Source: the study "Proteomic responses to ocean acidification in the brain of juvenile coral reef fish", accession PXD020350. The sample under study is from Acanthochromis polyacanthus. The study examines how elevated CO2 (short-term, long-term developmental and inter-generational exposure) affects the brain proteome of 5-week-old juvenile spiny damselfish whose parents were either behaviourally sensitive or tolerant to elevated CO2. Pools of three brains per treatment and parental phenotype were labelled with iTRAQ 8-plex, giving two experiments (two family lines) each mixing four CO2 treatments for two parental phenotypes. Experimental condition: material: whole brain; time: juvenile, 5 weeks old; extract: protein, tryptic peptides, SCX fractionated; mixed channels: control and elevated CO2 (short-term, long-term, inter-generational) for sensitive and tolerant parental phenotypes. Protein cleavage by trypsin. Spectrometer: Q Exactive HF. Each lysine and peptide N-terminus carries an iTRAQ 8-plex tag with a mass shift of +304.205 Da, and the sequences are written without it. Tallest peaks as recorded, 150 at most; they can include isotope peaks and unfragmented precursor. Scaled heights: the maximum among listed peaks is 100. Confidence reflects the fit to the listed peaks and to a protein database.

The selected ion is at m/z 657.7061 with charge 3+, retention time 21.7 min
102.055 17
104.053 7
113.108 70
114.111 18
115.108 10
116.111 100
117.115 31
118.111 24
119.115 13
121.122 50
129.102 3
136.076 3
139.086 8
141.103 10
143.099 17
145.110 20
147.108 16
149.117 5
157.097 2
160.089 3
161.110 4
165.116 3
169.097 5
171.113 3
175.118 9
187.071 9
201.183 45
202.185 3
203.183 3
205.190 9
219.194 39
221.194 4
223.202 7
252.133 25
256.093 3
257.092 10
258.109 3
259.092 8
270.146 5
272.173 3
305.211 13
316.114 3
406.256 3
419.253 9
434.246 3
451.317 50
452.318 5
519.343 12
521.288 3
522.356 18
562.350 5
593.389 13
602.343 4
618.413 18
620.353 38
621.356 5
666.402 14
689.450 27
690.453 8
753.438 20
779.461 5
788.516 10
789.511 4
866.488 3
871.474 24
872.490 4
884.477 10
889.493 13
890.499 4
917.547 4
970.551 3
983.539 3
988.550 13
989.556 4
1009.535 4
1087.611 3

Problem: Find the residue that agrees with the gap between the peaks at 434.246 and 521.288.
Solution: Measured gap 87.042 versus residue mass 87.032: a match to serine (S).

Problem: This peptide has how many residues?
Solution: 13 residues long.

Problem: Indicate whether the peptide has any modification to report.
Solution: None to report.

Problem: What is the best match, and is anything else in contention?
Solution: ESVPATVVMSSQK
Probability correct: 99%
Close rivals: nothing close

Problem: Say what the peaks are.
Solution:
y1: 451.317
y3: 666.402
y4: 753.438
y5: 884.477
y6: 983.539
b1: 434.246
b2: 521.288
b3: 620.353
b6: 889.493
b7: 988.550
b8: 1087.611
y2-NH3: 562.350
b3-H2O: 602.343
b6-H2O: 871.474
b7-H2O: 970.551
a1: 406.256
int. PAT-H2O: 252.133
int. PAT: 270.146
Imm-E: 102.055
Imm-M: 104.053
whole tag: 305.211
tag reporter: 113.108
tag reporter: 114.111
tag reporter: 115.108
tag reporter: 116.111
tag reporter: 117.115
tag reporter: 118.111
tag reporter: 119.115
tag reporter: 121.122
y1 M+1: 452.318
b3 M+1: 621.356
b6 M+1: 890.499
b7 M+1: 989.556

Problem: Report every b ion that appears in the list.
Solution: b1, b2, b3, b6, b7 and b8.